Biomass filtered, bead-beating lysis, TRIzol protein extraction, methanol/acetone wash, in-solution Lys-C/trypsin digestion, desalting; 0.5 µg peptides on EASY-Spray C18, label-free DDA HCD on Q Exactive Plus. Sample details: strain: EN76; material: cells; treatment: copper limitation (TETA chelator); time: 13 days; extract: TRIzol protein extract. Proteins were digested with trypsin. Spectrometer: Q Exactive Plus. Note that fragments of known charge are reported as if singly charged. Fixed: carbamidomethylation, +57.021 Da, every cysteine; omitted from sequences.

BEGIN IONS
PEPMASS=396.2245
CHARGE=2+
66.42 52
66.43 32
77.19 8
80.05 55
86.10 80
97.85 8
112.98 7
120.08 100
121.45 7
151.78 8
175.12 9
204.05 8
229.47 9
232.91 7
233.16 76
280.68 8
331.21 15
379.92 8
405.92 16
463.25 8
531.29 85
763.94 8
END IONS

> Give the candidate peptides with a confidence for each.
FIAEGVR (90%)

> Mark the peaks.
{"y1+": 175.12, "y3+": 331.21, "y5+": 531.29, "a2+": 233.16, "immonium L/I": 86.10, "immonium F": 120.08}

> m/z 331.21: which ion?
What appears at m/z 331.21 is y3+, namely the last 3 residues (GVR), charge 1+.

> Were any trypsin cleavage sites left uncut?
None present.

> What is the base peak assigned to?
m/z 120.08 represents immonium F, namely the immonium ion of phenylalanine.